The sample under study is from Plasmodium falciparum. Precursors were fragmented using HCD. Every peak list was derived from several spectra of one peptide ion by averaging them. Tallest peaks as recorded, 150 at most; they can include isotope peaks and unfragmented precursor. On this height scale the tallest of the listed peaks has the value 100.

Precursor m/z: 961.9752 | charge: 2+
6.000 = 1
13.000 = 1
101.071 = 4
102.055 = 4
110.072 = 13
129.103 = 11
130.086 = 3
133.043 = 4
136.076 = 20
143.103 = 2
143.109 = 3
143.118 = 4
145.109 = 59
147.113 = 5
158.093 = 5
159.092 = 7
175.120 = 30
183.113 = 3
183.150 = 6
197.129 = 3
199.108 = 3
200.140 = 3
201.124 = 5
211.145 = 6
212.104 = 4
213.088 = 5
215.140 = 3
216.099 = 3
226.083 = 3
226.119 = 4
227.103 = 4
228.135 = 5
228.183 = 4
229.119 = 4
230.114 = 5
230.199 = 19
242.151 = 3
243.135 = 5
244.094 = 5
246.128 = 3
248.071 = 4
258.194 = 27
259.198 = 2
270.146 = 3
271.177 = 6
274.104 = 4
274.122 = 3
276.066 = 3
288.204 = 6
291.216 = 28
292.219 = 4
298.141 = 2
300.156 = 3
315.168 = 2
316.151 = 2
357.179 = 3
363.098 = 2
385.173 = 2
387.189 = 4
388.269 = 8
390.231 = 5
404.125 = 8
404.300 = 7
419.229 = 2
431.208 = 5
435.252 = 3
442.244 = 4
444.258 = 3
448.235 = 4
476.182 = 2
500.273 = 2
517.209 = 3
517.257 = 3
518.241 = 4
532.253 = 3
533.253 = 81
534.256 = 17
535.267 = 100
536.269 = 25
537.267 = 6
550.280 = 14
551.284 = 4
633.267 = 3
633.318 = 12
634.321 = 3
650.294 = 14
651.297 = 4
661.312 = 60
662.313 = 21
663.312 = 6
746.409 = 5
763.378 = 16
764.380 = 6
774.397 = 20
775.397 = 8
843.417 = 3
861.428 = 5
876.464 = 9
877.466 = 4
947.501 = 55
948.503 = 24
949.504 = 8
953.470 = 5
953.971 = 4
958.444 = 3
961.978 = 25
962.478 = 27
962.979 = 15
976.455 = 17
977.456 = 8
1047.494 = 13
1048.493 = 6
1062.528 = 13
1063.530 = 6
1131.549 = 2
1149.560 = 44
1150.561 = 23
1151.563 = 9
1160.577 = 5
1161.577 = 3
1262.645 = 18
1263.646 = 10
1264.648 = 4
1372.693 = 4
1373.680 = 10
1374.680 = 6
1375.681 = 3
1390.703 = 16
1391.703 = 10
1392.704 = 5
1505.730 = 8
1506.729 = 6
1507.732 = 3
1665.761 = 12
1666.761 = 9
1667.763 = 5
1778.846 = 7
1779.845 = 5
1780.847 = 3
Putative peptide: (itraq4)-IC(cam)DQISDAILDSC(cam)LR
Estimated probability: 99%
Monoisotopic mass: 1921.9359 Da
Matched intensity: 83%
Backbone bonds with an ion: 14 of 14
Order taken from the database: none
Assigned peaks: 101.071 is imm(Q), 133.043 is imm(C(cam)), 145.109 is cleaved tag, 158.093 is y1-17, 175.120 is y1, 183.113 is int. IS-18, 201.124 is int. IS, 216.099 is int. DQ-28, 229.119 is int. LD, 230.199 is a1, 242.151 is int. QI, 244.094 is int. DQ, 246.128 is int. C(cam)L-28, 248.071 is int. SC(cam), 258.194 is b1, 259.198 is b1 13C, 271.177 is y2-17, 274.104 is int. SDA, 274.122 is int. C(cam)L, 276.066 is int. C(cam)D, 288.204 is y2, 298.141 is int. ISD-18, 300.156 is int. DAI, 316.151 is int. ISD, 357.179 is int. DQI, 363.098 is int. DSC(cam), 387.189 is int. ISDA, 390.231 is a2, 404.125 is int. C(cam)DQ, 431.208 is y3-17, 448.235 is y3, 476.182 is int. LDSC(cam), 517.209 is int. C(cam)DQI, 517.257 is y4-18, 518.241 is y4-17, 533.253 is b3, 534.256 is b3 13C, 535.267 is y4, 536.269 is y4 13C, 537.267 is y4 13C2, 633.267 is y5-17, 633.318 is a4, 634.321 is a4 13C, 650.294 is y5, 651.297 is y5 13C, 661.312 is b4, 662.313 is b4 13C, 663.312 is b4 13C2, 746.409 is a5, 763.378 is y6, 764.380 is y6 13C, 774.397 is b5, 775.397 is b5 13C, 843.417 is b6-18, 861.428 is b6, 876.464 is y7, 877.466 is y7 13C, 947.501 is y8, 948.503 is y8 13C, 949.504 is y8 13C2, 953.470 is precursor-17^2+, 953.971 is precursor-17^2+ 13C, 958.444 is b7-18, 961.978 is precursor^2+, 962.478 is precursor^2+ 13C, 962.979 is precursor^2+ 13C2, 976.455 is b7, 977.456 is b7 13C, 1047.494 is b8, 1048.493 is b8 13C, 1062.528 is y9, 1063.530 is y9 13C, 1131.549 is y10-18, 1149.560 is y10, 1150.561 is y10 13C, 1151.563 is y10 13C2, 1160.577 is b9, 1161.577 is b9 13C, 1262.645 is y11, 1263.646 is y11 13C, 1264.648 is y11 13C2, 1372.693 is y12-18, 1373.680 is y12-17, 1374.680 is y12-17 13C, 1375.681 is y12-17 13C2, 1390.703 is y12, 1391.703 is y12 13C, 1392.704 is y12 13C2, 1505.730 is y13, 1506.729 is y13 13C, 1507.732 is y13 13C2, 1665.761 is y14, 1666.761 is y14 13C, 1667.763 is y14 13C2